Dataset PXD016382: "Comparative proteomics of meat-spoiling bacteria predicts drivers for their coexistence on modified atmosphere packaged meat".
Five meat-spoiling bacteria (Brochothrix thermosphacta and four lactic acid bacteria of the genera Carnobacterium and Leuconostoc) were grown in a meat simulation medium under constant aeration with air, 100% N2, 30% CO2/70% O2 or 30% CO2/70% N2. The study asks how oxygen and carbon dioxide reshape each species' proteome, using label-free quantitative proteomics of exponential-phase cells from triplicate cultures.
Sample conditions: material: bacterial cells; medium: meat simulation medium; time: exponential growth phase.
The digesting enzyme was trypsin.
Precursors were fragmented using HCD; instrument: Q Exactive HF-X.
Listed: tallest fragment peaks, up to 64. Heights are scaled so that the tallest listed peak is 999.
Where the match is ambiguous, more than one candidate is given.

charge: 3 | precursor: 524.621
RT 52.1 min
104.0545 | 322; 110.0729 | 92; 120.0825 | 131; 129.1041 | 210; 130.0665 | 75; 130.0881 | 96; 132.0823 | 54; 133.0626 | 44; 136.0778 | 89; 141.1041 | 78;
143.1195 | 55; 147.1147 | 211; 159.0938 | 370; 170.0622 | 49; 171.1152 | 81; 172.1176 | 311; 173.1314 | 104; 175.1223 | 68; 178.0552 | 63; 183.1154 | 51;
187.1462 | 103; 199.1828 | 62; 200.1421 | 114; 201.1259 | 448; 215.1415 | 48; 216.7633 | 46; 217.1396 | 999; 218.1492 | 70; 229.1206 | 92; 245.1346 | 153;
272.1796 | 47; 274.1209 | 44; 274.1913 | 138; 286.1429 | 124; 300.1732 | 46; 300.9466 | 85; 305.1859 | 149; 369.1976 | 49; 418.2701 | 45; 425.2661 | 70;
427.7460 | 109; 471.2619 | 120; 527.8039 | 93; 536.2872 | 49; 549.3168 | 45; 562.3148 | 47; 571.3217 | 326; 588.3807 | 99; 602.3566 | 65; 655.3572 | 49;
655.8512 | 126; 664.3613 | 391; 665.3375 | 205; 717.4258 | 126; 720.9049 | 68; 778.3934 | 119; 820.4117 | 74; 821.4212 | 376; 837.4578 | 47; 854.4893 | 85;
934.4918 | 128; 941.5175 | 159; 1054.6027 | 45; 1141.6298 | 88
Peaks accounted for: 147.11 y1 +K, 218.15 y2 +A, 305.19 y3 +S, 418.27 y4 +I, 588.38 y6 +GL, 717.43 y7 +E, 854.49 y8 +H, 427.75 y8²⁺, 941.52 y9 +S, 471.26 y9²⁺, 1054.60 y10 +L, 527.80 y10²⁺, 1141.63 y11 +S, 571.32 y11²⁺, 664.36 y12²⁺ +W, 720.90 y13²⁺ +L, 245.13 b2 +ML, 129.10 y1-H2O, 130.09 y1-NH3, 200.14 y2-H2O, 201.13 y2-NH3, 837.46 y8-NH3, 562.31 y11-H2O²⁺, 655.36 y12-H2O²⁺, 655.85 y12-NH3²⁺, 217.14 a2, 143.12 internal-GL-CO, 171.12 internal-GL, 272.18 internal-LW-CO, 274.12 internal-WS, 300.17 internal-LW, 104.05 M immonium, 110.07 H immonium, 159.09 W immonium
Proposed sequence: MLWSLSHEGLISAK
P(correct): 0.99
Modified residues: none
Molecular formula: C71H114N18O20S
Calculated mass: 1570.8177 Da
Matched intensity: 65%
Bond coverage: 12 of 13
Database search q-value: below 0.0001
Protein match: Amino acid permease (KII88_03720, A0AB35FYD8)
Protein positions: 307-320
Taxon: Leuconostoc gelidum
Likely co-fragmented peptide: DLGVEFDVR, 2+, precursor 525.27. Ions: 175.12 y1, 229.12 b2, 274.19 y2, 286.14 b3, 536.29 y4, 665.34 y5, 821.42 y7